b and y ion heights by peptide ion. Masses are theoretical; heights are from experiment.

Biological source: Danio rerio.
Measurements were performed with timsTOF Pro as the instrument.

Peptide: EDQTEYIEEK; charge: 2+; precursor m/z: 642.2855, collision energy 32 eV
  276.155/36 <y2>
  373.135/29 <b3>
  405.198/31 <y3>
  474.183/12 <b4>
  518.282/61 <y4>
  603.226/9 <b5>
  681.345/100 <y5>
  766.289/9 <b6>
  810.388/57 <y6>
  911.436/21 <y7>
  1008.416/13 <b8>
  1039.494/21 <y8>
  1154.521/14 <y9>

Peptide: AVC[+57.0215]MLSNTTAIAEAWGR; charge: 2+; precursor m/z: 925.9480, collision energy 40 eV
  331.143/12 <b3>
  418.220/52 <y3>
  462.184/67 <b4>
  489.257/46 <y4>
  575.268/24 <b5>
  618.299/62 <y5>
  662.300/12 <b6>
  689.337/49 <y6>
  776.343/10 <b7>
  802.421/100 <y7>
  873.458/65 <y8>
  877.391/10 <b8>
  974.505/10 <y9>
  978.438/12 <b9>
  1049.475/10 <b10>
  1075.553/40 <y10>
  1162.559/32 <b11>
  1189.596/24 <y11>
  1233.597/37 <b12>
  1276.628/20 <y12>
  1362.639/27 <b13>
  1389.712/34 <y13>

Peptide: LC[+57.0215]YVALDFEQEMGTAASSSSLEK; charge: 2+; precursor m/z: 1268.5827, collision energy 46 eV
  274.122/16 <b2>
  276.155/28 <y2>
  389.239/13 <y3>
  437.185/45 <b3>
  476.271/43 <y4>
  536.254/79 <b4>
  563.304/32 <y5>
  607.291/55 <b5>
  650.336/45 <y6>
  720.375/95 <b6>
  737.368/81 <y7>
  808.405/81 <y8>
  835.402/82 <b7>
  879.442/56 <y9>
  980.490/53 <y10>
  982.470/44 <b8>
  1037.511/100 <y11>
  1111.513/39 <b9>
  1168.551/37 <y12>
  1239.571/13 <b10>
  1297.594/23 <y13>
  1368.614/18 <b11>
  1425.653/23 <y14>
  1499.655/17 <b12>
  1554.695/3 <y15>
  1556.676/6 <b13>
  1657.724/12 <b14>

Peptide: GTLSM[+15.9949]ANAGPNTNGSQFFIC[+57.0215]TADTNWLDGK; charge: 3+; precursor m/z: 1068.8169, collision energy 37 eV
  319.161/78 <y3>
  359.193/65 <b4>
  432.245/63 <y4>
  506.228/51 <b5>
  577.265/35 <b6>
  618.325/49 <y5>
  691.308/74 <b7>
  697.324/37 <y12^2>
  732.367/14 <y6>
  762.345/32 <b8>
  819.367/29 <b9>
  833.415/69 <y7>
  844.393/100 <y14^2>
  916.419/54 <b10>
  948.442/31 <y8>
  1019.479/31 <y9>
  1030.462/86 <b11>
  1037.470/49 <y18^2>
  1120.527/32 <y10>
  1222.053/31 <y22^2>
  1280.558/45 <y11>

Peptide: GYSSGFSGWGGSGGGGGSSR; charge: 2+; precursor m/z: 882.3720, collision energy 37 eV
  262.151/99 <y2>
  308.124/82 <b3>
  349.183/14 <y3>
  395.156/14 <b4>
  406.204/68 <y4>
  452.178/22 <b5>
  463.226/49 <y5>
  520.247/62 <y6>
  577.269/47 <y7>
  599.246/69 <b6>
  634.290/95 <y8>
  686.278/86 <b7>
  721.322/48 <y9>
  743.299/83 <b8>
  778.344/100 <y10>
  835.365/61 <y11>
  929.379/57 <b9>
  986.400/40 <b10>
  1021.445/74 <y12>
  1043.422/47 <b11>
  1078.466/49 <y13>
  1165.498/79 <y14>
  1312.567/13 <y15>
  1369.588/12 <y16>
  1456.620/47 <y17>

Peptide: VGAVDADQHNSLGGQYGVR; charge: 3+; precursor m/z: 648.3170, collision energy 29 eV
  228.134/8 <b3>
  327.203/40 <b4>
  331.209/56 <y3>
  368.690/36 <y7^2>
  442.230/35 <b5>
  494.272/42 <y4>
  513.267/10 <b6>
  547.747/45 <b11^2>
  594.299/26 <y11^2>
  604.289/16 <b12^2>
  658.329/39 <y12^2>
  679.352/28 <y6>
  715.842/97 <y13^2>
  736.374/31 <y7>
  751.361/49 <y14^2>
  808.874/100 <y15^2>
  835.382/43 <b17^2>
  849.458/24 <y8>
  858.408/58 <y16^2>
  893.927/53 <y17^2>
  922.438/10 <y18^2>
  936.490/35 <y9>
  1050.533/41 <y10>
  1094.486/19 <b11>

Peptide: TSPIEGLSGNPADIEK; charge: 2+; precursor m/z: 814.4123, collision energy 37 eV
  276.155/88 <y2>
  389.239/12 <y3>
  399.224/33 <b4>
  504.266/71 <y4>
  528.266/38 <b5>
  575.304/54 <y5>
  585.288/41 <b6>
  672.356/54 <y6>
  698.372/51 <b7>
  785.404/13 <b8>
  786.399/42 <y7>
  843.421/100 <y8>
  930.453/87 <y9>
  956.468/31 <b10>
  1043.537/31 <y10>
  1100.558/54 <y11>
  1229.601/41 <y12>